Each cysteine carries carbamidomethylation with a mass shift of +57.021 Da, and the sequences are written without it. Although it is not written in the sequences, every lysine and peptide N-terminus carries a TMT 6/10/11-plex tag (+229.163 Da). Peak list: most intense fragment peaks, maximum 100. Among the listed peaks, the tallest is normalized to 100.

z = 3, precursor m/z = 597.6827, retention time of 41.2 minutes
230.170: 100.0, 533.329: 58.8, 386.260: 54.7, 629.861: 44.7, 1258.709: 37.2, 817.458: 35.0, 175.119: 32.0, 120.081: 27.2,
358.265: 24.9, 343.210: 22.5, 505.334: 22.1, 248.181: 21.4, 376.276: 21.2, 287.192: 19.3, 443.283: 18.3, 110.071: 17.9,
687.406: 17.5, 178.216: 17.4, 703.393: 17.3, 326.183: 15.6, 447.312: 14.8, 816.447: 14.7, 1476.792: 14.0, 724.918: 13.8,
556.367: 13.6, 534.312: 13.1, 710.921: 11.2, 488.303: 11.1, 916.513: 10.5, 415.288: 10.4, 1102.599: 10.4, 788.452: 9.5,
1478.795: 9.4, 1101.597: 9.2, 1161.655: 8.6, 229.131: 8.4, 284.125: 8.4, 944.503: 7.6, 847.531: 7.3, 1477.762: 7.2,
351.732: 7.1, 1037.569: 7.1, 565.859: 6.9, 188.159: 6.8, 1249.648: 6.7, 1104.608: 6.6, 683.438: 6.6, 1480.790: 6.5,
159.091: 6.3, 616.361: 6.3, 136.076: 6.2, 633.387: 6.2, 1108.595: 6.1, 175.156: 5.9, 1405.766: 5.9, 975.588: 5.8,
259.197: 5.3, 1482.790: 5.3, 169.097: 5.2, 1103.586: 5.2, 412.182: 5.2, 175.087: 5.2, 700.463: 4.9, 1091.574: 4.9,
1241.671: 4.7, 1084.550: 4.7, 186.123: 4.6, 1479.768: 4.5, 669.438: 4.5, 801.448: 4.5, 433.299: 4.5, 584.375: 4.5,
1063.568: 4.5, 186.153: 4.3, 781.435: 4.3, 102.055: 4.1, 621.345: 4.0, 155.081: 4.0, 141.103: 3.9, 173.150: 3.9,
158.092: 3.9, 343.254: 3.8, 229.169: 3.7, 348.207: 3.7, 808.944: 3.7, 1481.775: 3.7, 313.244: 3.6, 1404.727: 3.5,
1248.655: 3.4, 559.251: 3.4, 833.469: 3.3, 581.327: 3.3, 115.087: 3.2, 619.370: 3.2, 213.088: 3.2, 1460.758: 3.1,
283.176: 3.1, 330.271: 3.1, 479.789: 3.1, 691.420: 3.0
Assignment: GVFPGEQFKPAR (99%)
Calculated mass: 1790.0245 Da
Cleavages seen: 10 of 11
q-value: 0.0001
Organism: Mus musculus
Measured neutral mass: 1790.026 Da
Order taken from the database: P10-A11
Explained peaks:
230.170 cleaved tag
533.329 b3
386.260 b2
629.861 y9 2+
1258.709 y9
175.119 y1
120.081 F immonium
358.265 a2
343.210 y3
505.334 a3
287.192 b1
687.406 b5
703.393 y10 2+
326.183 y3-NH3
816.447 b6
724.918 b9 2+
488.303 y6 2+
916.513 a7
788.452 a6
1161.655 y8
229.131 y2-NH3
284.125 internal-PGE
944.503 b7
847.531 y5
683.438 y4-NH3
1405.766 y10
975.588 y6
259.197 a1
169.097 internal-PA
412.182 internal-PGEQ
700.463 y4
1091.574 b8
1241.671 y9-NH3
102.055 E immonium
621.345 y9-NH3 2+
155.081 internal-PG
141.103 internal-PA-CO
158.092 y1-NH3
559.251 internal-PGEQF
581.327 y8 2+
479.789 y6-NH3 2+

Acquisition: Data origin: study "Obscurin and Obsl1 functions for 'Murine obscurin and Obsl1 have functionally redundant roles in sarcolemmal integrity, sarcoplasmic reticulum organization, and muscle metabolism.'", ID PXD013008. The specimen is from Mus musculus. Sample conditions: run type: fraction series; material: soleus muscle. The peptides result from digestion with trypsin. Peptides were fragmented with HCD and the spectra were recorded on LTQ Orbitrap Elite.